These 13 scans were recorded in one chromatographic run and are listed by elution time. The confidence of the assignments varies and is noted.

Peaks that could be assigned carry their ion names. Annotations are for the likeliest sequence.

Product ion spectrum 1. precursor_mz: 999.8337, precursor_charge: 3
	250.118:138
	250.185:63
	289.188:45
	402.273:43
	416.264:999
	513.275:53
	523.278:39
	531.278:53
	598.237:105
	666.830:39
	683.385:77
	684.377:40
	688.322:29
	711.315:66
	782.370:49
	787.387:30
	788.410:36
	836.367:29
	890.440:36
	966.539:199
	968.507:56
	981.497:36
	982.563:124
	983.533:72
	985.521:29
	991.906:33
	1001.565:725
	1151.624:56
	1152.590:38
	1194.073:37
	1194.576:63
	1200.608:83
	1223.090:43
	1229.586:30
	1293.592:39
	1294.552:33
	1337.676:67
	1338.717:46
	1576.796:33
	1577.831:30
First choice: no peptide assigned

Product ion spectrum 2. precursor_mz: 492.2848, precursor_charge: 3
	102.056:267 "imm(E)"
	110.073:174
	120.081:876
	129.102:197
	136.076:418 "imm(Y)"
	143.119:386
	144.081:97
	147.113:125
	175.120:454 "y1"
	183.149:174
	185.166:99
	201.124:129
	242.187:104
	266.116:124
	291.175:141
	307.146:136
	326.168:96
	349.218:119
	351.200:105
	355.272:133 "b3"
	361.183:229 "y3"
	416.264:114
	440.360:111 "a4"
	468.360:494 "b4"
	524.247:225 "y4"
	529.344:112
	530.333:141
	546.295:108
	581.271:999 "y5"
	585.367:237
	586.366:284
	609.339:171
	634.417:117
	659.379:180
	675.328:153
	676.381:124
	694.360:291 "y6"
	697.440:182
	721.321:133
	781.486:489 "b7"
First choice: K(me)LVIPSELGYGER
Estimated probability: 0.85
Alternatives: other, probability 0.15
PTMs: methylation on K1
Cleavages seen: 7 of 12
Taxon: Homo sapiens

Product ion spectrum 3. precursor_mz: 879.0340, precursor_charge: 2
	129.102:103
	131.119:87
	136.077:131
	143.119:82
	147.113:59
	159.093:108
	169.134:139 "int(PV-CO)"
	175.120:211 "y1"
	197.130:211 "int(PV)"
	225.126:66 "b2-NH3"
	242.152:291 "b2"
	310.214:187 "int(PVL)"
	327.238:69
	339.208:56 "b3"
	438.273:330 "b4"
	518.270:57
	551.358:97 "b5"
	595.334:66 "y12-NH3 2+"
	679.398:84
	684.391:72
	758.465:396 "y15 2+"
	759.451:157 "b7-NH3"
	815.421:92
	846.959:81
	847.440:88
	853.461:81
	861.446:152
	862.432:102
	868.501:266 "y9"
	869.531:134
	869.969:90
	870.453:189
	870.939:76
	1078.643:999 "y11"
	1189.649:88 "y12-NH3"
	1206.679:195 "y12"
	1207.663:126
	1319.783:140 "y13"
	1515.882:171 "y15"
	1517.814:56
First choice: LQPVLQPLPSPGVGGK(me)R
Estimated probability: 0.35
Alternatives: other, probability 0.65

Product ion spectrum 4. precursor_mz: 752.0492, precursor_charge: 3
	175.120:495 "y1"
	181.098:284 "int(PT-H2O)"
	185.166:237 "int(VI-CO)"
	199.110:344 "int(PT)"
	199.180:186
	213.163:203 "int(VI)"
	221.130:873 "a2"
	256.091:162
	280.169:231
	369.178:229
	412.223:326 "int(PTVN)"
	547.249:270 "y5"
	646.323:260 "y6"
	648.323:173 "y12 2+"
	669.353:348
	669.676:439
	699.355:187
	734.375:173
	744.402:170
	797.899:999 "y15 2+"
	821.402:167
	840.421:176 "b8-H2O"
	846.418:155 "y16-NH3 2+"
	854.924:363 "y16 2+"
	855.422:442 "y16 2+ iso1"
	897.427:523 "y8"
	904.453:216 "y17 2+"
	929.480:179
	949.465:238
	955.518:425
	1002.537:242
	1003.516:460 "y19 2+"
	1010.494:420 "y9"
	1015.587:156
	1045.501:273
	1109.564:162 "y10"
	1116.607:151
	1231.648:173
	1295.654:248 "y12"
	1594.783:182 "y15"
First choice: TFPTVNPTTGEVIGH(cam)VAEGDR
Estimated probability: 0.75
Alternatives: other, probability 0.25

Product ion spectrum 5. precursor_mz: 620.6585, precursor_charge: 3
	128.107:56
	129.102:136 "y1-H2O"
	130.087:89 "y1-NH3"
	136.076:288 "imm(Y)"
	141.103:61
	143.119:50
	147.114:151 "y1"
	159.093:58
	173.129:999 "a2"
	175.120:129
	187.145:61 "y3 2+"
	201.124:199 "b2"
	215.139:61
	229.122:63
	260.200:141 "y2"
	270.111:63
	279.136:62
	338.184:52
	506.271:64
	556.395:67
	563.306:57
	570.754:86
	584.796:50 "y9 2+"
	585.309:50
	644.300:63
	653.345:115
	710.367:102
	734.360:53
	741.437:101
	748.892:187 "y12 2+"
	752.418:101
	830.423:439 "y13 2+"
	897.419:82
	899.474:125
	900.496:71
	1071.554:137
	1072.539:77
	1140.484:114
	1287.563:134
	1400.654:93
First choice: SIYGEK(me)FEDE(me)NFILK
Estimated probability: 0.05
Alternatives: SIYGEK(me)FE(me)DENFILK, probability 0.05; SIYGEK(me)FED(me)ENFILK, probability 0.05; SIYGE(me)K(me)FEDENFILK, probability 0.05; other, probability 0.80

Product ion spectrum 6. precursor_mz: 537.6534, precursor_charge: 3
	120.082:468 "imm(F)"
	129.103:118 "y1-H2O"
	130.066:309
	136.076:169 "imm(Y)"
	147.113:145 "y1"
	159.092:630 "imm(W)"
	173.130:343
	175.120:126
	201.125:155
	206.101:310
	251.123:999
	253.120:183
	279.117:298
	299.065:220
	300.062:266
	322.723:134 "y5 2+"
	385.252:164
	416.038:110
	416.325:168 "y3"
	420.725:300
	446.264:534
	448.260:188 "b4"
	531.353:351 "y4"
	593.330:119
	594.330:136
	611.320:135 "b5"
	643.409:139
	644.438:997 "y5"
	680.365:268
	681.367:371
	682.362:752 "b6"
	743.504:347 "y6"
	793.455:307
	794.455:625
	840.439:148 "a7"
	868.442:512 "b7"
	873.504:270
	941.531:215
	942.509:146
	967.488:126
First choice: GSFK(me2)YAWVLDK(me2)LK
Estimated probability: 0.85
Alternatives: other, probability 0.15
PTMs: dimethylation on K4 and dimethylation on K11
Cleavages seen: 8 of 12

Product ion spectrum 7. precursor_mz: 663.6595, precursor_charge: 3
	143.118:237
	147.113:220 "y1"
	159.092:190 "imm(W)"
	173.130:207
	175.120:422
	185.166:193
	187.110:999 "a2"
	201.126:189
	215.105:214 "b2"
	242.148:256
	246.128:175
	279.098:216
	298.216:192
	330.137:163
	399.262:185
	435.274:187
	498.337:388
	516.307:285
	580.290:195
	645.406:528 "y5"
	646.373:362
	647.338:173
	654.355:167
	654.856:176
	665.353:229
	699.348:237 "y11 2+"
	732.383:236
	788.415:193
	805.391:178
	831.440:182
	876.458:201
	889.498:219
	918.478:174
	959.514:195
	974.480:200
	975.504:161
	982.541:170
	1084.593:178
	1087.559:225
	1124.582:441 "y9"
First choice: DVDYVC(cam)ISDNYWLGK(me)K
Estimated probability: 0.35
Alternatives: other, probability 0.65

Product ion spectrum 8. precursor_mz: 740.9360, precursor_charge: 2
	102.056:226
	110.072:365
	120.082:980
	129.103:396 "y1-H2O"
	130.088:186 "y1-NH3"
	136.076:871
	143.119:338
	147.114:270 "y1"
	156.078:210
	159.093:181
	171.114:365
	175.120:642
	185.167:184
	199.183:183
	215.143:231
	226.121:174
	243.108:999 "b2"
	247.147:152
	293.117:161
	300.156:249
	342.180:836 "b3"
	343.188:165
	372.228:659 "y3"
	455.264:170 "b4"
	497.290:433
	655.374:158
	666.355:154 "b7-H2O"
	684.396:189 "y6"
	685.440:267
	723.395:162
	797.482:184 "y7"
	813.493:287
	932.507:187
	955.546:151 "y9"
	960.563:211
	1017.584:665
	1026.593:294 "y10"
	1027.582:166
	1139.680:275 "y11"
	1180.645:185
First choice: (cam)-ANVIASALAQIPQK
Estimated probability: 0.75
Alternatives: other, probability 0.25

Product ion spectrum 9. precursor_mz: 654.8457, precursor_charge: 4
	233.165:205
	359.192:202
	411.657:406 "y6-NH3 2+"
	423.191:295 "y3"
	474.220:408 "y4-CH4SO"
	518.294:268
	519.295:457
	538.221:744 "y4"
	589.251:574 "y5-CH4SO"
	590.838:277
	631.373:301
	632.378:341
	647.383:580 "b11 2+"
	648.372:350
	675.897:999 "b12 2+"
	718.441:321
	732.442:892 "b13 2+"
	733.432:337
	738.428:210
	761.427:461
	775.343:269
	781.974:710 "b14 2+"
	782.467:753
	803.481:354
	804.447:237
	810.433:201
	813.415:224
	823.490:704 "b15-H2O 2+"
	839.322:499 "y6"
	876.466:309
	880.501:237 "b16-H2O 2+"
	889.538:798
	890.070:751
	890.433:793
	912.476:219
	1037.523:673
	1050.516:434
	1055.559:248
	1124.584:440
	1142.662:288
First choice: GILTLK(me2)YPIEHGIVTNWDDM(ox)EK
Estimated probability: 0.35
Alternatives: other, probability 0.65

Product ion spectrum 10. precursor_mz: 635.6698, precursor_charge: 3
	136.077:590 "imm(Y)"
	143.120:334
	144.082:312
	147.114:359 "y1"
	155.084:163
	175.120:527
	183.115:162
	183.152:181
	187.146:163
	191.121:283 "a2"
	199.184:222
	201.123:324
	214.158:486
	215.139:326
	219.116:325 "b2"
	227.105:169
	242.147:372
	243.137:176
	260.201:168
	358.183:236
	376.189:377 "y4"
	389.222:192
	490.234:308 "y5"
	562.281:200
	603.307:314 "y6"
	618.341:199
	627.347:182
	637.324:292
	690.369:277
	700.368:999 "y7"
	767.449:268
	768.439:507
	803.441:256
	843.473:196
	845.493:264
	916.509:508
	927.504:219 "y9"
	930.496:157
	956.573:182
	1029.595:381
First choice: AFLASPEYVNLPINGN(deam)GK
Estimated probability: 0.75
Alternatives: other, probability 0.25

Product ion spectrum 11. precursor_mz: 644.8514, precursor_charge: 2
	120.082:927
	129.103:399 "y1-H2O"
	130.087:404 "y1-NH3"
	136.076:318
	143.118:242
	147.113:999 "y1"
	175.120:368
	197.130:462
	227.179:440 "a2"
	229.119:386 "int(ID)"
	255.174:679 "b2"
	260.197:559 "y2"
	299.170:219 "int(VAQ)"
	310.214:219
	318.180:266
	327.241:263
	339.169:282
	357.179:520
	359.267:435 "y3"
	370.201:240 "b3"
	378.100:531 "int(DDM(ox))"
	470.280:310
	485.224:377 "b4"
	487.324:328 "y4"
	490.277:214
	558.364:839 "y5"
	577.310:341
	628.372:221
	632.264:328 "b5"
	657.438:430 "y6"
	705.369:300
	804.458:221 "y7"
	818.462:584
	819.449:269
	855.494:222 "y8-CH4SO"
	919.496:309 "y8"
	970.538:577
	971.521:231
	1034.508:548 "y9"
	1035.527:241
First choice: (fo)-LIDDM(ox)VAQVLK
Estimated probability: 0.90
PTMs: formylation on the N-terminus and oxidation on M5
Cleavages seen: 9 of 10
Taxon: Homo sapiens

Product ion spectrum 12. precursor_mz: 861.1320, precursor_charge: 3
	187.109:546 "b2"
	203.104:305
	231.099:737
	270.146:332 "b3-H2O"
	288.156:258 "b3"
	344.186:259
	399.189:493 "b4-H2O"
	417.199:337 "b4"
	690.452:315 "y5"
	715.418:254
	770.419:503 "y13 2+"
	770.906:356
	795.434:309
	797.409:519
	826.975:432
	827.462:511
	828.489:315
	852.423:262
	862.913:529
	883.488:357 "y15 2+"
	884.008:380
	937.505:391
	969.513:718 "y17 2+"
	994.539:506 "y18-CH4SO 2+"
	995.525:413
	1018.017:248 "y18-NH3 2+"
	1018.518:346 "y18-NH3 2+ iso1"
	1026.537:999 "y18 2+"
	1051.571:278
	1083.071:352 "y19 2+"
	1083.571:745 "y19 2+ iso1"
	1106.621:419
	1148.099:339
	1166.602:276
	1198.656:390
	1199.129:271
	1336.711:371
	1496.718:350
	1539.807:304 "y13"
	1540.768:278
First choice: SVTELNGDIITNTM(ox)TLGDIVFK(me2)R
Estimated probability: 0.35
Alternatives: other, probability 0.65

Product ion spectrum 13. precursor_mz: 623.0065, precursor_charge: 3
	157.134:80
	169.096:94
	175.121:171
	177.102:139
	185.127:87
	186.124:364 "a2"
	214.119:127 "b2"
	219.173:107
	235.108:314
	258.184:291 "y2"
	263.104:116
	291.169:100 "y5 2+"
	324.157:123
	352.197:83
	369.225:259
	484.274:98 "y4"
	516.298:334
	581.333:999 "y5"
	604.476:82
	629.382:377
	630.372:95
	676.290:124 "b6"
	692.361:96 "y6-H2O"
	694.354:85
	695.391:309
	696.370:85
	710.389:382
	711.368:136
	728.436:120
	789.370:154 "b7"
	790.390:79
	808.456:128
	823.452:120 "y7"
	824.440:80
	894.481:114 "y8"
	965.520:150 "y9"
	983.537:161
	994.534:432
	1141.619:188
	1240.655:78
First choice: NVFDEAILAALEPPEPK(me)
Estimated probability: 0.75
Alternatives: NVFDEAILAALEPPE(me)PK, probability 0.10; other, probability 0.15
Taxon: Homo sapiens

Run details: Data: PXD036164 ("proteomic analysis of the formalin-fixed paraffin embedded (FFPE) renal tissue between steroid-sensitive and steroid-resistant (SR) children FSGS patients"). Sampled organism(s): Homo sapiens. Digest: trypsin. Spectra were acquired by HCD fragmentation; the instrument was Q Exactive HF.